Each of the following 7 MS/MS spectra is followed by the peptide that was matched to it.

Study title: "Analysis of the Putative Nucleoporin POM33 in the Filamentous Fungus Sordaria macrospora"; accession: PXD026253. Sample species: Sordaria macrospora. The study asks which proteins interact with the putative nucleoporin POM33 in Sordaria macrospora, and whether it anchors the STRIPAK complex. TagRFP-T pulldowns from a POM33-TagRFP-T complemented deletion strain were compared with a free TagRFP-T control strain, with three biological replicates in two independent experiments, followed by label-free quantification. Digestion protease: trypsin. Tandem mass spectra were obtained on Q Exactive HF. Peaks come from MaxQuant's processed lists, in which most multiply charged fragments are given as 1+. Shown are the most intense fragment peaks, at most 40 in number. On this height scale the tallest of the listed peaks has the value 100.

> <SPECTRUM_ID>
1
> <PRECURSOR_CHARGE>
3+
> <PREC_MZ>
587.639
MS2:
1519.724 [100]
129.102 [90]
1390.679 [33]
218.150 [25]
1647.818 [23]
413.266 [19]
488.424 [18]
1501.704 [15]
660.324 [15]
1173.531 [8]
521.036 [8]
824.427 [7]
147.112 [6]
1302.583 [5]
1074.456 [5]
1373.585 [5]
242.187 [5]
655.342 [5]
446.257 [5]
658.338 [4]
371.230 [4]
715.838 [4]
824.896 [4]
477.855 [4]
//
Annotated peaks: 1519.724 y14; 129.102 y1-H2O; 1390.679 y13; 218.150 y2; 1647.818 y15; 1501.704 y14-H2O; 660.324 y12++; 824.427 y15++; 147.112 y1; 242.187 b2; 446.257 y4; 658.338 b12++; 371.230 b3
First choice: LKEAGVETSREDVEAK
Probability correct: 90%
Formula: C73H125N21O29
Neutral mass: 1759.895 Da

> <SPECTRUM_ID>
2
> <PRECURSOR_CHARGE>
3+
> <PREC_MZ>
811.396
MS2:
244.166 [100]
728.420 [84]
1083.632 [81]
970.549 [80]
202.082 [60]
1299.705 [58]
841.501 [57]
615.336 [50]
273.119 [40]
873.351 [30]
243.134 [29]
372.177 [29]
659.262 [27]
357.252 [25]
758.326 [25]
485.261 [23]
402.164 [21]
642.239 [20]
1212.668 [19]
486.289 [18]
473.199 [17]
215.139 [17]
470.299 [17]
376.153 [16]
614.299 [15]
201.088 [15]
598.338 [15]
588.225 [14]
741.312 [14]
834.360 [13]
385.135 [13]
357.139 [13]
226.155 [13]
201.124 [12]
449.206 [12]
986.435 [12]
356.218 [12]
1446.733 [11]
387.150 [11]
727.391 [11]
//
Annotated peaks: 244.166 y2; 728.420 y6; 1083.632 y9; 970.549 y8; 202.082 b2; 1299.705 y11; 841.501 y7; 615.336 y5; 273.119 b3; 873.351 b9; 243.134 internal EL; 372.177 internal ELE; 659.262 b7; 357.252 y3; 758.326 b8; 485.261 internal ELEI; 402.164 b4; 642.239 b7-NH3; 1212.668 y10; 486.289 y4; 473.199 b5; 215.139 internal EL-CO; 376.153 internal DLM(ox); 201.088 internal AE; 588.225 b6; 741.312 b8-NH3; 385.135 b4-NH3; 226.155 y2-H2O; 986.435 b10; 356.218 internal LEI; 1446.733 y12; 387.150 internal AEAD
First choice: SNAEADAVDLM(ox)SELEIIEELPK
Probability correct: 99%
Formula: C103H170N24O41S
Neutral mass: 2431.166 Da

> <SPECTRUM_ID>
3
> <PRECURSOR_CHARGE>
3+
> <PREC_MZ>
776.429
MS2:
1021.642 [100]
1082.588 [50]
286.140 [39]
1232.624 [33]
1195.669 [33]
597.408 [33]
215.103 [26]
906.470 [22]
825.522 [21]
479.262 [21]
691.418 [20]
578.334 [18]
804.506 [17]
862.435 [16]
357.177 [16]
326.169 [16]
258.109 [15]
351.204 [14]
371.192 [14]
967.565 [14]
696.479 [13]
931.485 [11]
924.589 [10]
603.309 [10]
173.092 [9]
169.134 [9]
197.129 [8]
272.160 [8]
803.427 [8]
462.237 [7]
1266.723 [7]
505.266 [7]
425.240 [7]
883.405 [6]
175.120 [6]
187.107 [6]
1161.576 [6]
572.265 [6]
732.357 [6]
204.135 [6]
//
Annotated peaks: 1021.642 y9; 597.408 y5; 825.522 y7; 357.177 internal ENL; 326.169 b3-H2O; 696.479 y6; 924.589 y8; 197.129 b2-H2O; 272.160 internal ALS; 425.240 internal PVEV; 175.120 y1; 732.357 b7-H2O
First choice: LTEAYTALSENLPVEVPIVIR
Probability correct: 90%
Formula: C106H175N25O33
Neutral mass: 2326.265 Da

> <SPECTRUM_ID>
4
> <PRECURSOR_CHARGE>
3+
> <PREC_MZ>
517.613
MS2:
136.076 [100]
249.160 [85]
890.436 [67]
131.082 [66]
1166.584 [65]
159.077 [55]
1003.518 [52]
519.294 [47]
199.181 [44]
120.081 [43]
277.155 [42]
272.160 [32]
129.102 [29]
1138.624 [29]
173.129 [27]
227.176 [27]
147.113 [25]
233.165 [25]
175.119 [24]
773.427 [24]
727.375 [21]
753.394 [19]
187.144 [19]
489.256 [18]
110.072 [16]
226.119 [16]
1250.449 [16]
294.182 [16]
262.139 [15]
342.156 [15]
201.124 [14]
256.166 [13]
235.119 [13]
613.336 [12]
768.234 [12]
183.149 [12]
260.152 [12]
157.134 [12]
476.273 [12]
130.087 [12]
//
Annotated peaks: 136.076 imm Y; 249.160 internal LY-CO; 890.436 y7; 131.082 a2; 1166.584 y9; 159.077 b2; 1003.518 y8; 199.181 internal LL-CO; 277.155 internal LY; 272.160 b3; 129.102 y1-H2O; 227.176 internal LL; 147.113 y1; 727.375 y6; 110.072 imm H; 262.139 y2; 613.336 y5; 476.273 y4; 130.087 y1-NH3
First choice: SALLYLYNHTLDK
Probability correct: 99%
Formula: C72H111N17O21
Neutral mass: 1549.817 Da

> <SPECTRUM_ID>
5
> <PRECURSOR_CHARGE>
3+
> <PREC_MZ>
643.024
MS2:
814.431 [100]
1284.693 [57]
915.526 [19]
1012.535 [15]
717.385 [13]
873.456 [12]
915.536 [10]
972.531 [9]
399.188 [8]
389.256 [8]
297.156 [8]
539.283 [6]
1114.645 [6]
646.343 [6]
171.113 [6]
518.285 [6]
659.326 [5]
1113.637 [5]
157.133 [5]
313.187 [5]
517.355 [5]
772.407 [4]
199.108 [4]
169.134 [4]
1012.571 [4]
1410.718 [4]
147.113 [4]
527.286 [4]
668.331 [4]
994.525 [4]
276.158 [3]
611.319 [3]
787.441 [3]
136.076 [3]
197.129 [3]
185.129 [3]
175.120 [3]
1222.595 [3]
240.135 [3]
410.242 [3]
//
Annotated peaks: 814.431 y7; 915.526 b8; 1012.535 y9; 717.385 y6; 399.188 internal PVSD; 389.256 b3; 297.156 internal PAQ; 539.283 internal PAQLE; 1114.645 b10 isotope; 646.343 y5; 171.113 internal PT-CO; 518.285 y4; 1113.637 b10; 313.187 internal AQL; 517.355 b4; 199.108 internal PT; 169.134 internal PV-CO; 1012.571 b9; 1410.718 y13; 147.113 y1; 668.331 internal PAQLEE; 994.525 y9-H2O; 276.158 y2; 197.129 internal PV; 410.242 internal PAQL
First choice: KFIKPVSDPTPAQLEEK
Probability correct: 99%
Formula: C88H143N21O27
Neutral mass: 1926.050 Da

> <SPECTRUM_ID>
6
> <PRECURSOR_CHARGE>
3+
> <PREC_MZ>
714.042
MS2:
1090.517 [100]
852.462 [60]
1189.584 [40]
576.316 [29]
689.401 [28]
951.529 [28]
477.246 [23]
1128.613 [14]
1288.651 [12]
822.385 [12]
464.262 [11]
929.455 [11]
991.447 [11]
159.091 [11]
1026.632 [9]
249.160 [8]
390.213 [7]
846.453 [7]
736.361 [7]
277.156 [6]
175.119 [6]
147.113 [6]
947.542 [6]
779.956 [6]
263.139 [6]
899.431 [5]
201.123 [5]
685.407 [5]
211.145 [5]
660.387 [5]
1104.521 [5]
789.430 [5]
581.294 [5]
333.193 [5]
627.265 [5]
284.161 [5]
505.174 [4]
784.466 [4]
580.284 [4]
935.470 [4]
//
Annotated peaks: 1090.517 b11; 852.462 y7; 1189.584 b12; 576.316 y5; 689.401 y6; 951.529 y8; 477.246 y4; 1288.651 b13; 464.262 b5; 159.091 imm W; 249.160 internal YI-CO; 390.213 y3; 846.453 b9; 277.156 internal YI; 147.113 y1; 263.139 internal VY; 660.387 b7; 333.193 y2; 627.265 internal PVADED
First choice: VGLGHPVADEDVVYIVSGWK
Probability correct: 99%
Formula: C99H150N24O29
Neutral mass: 2139.104 Da

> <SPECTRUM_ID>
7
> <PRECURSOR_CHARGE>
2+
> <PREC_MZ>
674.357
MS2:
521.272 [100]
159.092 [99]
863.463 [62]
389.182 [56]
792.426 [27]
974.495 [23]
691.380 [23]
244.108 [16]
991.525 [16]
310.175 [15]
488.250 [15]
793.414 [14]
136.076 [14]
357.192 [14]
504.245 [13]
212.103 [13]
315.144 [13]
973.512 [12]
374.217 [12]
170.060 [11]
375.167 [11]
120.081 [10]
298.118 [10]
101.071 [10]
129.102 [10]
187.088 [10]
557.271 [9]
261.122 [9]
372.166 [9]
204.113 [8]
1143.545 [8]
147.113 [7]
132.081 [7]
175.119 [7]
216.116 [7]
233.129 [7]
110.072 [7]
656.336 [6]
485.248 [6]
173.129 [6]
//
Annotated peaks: 521.272 y4; 159.092 imm W; 863.463 y8; 792.426 y7; 974.495 y9-NH3; 691.380 y6; 244.108 internal GW; 991.525 y9; 310.175 y2; 488.250 internal LPNY; 136.076 imm Y; 357.192 b3; 504.245 y4-NH3; 212.103 internal PN; 315.144 internal WQ; 973.512 y9-H2O; 375.167 internal PNY; 101.071 imm Q; 129.102 y1-H2O; 372.166 internal GWQ; 147.113 y1; 485.248 b4
First choice: LGWQATGLPNYK
Probability correct: 99%
Formula: C63H94N16O17
Neutral mass: 1346.699 Da